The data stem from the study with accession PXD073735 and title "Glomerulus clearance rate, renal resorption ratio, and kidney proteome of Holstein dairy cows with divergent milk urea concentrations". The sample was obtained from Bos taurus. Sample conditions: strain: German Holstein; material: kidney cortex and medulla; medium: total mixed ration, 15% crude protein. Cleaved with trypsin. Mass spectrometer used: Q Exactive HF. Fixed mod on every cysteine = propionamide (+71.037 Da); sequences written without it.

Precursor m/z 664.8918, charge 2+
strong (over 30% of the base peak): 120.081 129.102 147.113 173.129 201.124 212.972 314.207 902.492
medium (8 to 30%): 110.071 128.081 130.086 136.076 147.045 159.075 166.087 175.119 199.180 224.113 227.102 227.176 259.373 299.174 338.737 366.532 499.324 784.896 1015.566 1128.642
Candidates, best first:
#1 TVILSTQSPAALK (very likely)
Elemental formula: C59H105N15O19
Mass error: -1.6 ppm
Bond coverage: 5 of 12
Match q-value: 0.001
Protein match: Rho guanine nucleotide exchange factor 16 (ARHGEF16, A0AAF6DLE6)
Location: 69-81
Interpreted peaks: y1 +K at 147.11, y5 at 499.32, y9 at 902.49, y10 +L at 1015.57, b2 +TV at 201.12, b3 +I at 314.21, y1-H2O at 129.10, y1-NH3 at 130.09, a2 at 173.13, int IL-CO at 199.18, int IL at 227.18